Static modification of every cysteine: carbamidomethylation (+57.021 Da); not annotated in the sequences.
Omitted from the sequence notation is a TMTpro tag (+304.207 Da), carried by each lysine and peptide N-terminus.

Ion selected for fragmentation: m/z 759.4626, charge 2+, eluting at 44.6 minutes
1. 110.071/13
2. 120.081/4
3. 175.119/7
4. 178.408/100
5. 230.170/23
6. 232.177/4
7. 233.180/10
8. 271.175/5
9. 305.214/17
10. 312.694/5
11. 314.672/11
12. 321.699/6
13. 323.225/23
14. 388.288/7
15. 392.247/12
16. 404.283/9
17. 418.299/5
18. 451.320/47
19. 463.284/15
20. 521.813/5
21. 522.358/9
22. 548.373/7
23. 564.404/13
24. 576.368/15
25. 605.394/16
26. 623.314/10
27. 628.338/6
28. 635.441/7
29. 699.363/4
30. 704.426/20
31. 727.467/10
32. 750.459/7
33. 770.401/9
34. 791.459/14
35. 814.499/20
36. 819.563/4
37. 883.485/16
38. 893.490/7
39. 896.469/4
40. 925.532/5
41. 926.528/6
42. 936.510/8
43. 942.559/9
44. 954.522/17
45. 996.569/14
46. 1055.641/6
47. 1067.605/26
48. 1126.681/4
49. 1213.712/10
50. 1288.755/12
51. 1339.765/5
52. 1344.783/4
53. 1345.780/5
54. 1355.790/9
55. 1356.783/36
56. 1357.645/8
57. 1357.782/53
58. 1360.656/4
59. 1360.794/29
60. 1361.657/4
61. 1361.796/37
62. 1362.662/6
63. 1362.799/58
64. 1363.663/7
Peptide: SALQSYLK
Est. probability: 99%
Competing matches: nothing close
PTMs: only the fixed ones; Theoretical neutral mass: 1516.9110 Da; Precursor error: -0.2 ppm; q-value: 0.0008; Protein: Transcription termination factor 2 (TTF2, Q9UNY4); Stretches of unproven order: none
Ions assigned: y1 at 451.320; y2 at 564.404; y3 at 727.467; y4 at 814.499; y5 at 942.559; y6 at 1055.641; y7 at 1126.681; b1 at 392.247; b2 at 463.284; b3 at 576.368; b4 at 704.426; b5 at 791.459; b6 at 954.522; b7 at 1067.605; y5-NH3 at 925.532; b6-H2O at 936.510; a3 at 548.373; a6 at 926.528; parent-H2O^2 at 750.459; tag ion at 305.214

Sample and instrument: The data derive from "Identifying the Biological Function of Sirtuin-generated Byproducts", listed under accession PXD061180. Taxonomy: Homo sapiens. Conditions of this sample: strain: HCT116; material: cell lysate; extract: soluble fraction after 48-58 °C heat gradient; multiplexed treatments: water control, O-acetyl-ADP-ribose, ADP-ribose, nicotinamide, NAD, AMP (1 mM each). Digestion enzyme: trypsin. Instrument: Orbitrap Fusion Lumos (fragmentation by HCD).